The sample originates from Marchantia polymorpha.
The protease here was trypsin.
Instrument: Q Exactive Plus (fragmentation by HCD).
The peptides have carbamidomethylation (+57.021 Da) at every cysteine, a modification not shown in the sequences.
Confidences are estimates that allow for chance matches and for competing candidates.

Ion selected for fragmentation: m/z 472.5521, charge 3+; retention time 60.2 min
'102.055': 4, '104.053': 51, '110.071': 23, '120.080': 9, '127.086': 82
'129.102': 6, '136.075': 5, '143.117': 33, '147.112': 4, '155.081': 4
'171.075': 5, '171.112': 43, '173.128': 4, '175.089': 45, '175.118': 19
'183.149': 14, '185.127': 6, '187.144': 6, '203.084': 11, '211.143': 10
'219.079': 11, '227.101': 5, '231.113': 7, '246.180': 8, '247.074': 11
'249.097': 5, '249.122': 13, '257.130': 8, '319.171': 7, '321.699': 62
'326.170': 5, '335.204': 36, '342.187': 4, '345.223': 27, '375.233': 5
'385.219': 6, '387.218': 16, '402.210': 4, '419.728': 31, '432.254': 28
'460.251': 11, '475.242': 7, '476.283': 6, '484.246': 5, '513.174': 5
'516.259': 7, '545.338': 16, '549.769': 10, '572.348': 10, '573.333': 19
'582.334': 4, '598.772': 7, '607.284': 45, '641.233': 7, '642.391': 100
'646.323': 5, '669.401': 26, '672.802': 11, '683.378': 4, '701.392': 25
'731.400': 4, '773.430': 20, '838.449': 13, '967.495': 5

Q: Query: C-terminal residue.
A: R, arginine.

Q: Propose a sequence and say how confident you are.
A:
1. AMDMEHQIDGLR, 0.99

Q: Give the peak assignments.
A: 102.055 imm E, 104.053 imm M, 110.071 imm H, 175.089 a2, 175.118 y1, 203.084 b2, 345.223 y3, 419.728 y7++, 460.251 y4, 475.242 y8-H2O++, 484.246 y8++, 513.174 internal-DMEH, 549.769 y9++, 573.333 y5, 598.772 y10-NH3++, 607.284 y10++, 672.802 y11++, 683.378 y6-H2O, 701.392 y6, 838.449 y7, 967.495 y8
Looks chimeric with: AVMPIISGR, 2+, precursor 472.27. Ions: 171.112 b2, 319.171 y3, 432.254 y4, 545.338 y5, 642.391 y6, 773.430 y7